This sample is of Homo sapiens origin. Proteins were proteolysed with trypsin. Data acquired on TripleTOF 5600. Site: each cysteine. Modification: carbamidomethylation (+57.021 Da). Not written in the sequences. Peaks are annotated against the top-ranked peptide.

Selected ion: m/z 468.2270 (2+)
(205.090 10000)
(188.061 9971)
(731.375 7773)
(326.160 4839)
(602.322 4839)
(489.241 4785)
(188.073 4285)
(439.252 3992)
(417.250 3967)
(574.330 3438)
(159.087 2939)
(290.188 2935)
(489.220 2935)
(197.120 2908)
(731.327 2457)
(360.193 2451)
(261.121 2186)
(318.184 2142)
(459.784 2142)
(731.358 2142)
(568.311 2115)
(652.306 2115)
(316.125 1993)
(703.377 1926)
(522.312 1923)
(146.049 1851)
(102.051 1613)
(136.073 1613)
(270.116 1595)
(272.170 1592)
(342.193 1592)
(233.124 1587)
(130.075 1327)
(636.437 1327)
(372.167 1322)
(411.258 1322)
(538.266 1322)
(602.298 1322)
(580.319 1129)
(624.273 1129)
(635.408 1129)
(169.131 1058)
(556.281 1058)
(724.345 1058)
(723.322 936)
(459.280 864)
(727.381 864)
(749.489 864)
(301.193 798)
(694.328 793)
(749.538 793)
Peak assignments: 602.32 -> b5, 489.24 -> b4, 574.33 -> a5, 360.19 -> b3, 261.12 -> b2, 731.36 -> b6, 316.13 -> y2-H2O, 136.07 -> Imm-Y, 233.12 -> a2
Possible sequences:
1. YPVELEW	95%
Modified residues: none; Chemical formula: C46H62N8O13; Precursor error: -4.5 ppm; Bond coverage: 5 of 6; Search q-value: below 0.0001; From protein: Amidophosphoribosyltransferase (PPAT, Q06203); Protein positions: 511-517; Stretches of unproven order: Y1-P2